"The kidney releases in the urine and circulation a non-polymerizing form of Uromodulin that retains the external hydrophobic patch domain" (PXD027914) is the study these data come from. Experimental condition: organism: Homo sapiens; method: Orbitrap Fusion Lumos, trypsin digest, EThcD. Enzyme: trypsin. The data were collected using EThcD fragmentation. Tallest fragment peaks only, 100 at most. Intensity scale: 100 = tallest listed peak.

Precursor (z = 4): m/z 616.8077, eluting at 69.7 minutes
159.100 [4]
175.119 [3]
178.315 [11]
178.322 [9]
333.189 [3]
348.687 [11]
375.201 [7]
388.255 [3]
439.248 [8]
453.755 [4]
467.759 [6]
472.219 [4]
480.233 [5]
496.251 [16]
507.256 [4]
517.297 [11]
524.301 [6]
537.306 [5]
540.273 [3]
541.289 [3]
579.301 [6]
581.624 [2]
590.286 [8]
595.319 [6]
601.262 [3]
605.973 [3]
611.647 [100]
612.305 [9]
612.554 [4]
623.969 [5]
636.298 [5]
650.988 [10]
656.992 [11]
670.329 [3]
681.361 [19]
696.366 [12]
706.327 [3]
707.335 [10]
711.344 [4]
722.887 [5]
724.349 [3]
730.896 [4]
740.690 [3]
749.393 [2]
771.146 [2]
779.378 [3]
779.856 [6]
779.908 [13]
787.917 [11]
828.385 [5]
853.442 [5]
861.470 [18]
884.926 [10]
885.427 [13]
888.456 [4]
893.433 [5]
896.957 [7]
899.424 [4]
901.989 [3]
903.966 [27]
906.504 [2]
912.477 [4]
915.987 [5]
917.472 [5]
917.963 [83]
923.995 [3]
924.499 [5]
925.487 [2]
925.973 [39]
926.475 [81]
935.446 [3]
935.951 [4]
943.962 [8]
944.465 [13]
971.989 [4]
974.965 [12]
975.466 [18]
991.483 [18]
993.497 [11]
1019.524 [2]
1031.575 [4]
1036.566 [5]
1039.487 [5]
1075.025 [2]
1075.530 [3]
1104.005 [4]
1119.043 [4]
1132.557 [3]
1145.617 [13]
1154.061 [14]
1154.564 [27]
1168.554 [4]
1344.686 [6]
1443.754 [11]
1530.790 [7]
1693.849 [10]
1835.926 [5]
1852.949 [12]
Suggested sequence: LKEEYKVEC(cam)SYEPITVYSAR (99%)
Modifications: carbamidomethylation on C9; Elemental formula: C110H170N26O36S; Theoretical neutral mass: 2463.1992 Da; Explained intensity: 31%; Cleavages seen: 12 of 19; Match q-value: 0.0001; Neutral mass: 2463.202 Da
Peaks accounted for: 175.119: y1 | 333.189: y3 | 496.251: y4 | 595.319: y5 | 696.366: y6 | 348.687: y6++ | 906.504: y8 | 453.755: y8++ | 159.100: z1 | 480.233: z4 | 579.301: z5 | 974.965: z16++ | 1039.487: z17++ | 1104.005: z18++ | 590.286: b9++ | 779.856: b12++ | 828.385: b13++ | 884.926: b14++ | 935.446: b15++ | 623.969: b15+++ | 656.992: b16+++ | 711.344: b17+++ | 388.255: c3 | 517.297: c4 | 1036.566: c8 | 893.433: c14++ | 943.962: c15++ | 993.497: c16++ | 1075.025: c17++ | 1154.061: c19++ | 706.327: b11-H2O++ | 612.305: parent-H2O++++ | 612.554: parent-NH3++++ | 885.427: b14++ isotope | 935.951: b15++ isotope | 944.465: c15++ isotope | 975.466: z16++ isotope | 1075.530: c17++ isotope | 1154.564: c19++ isotope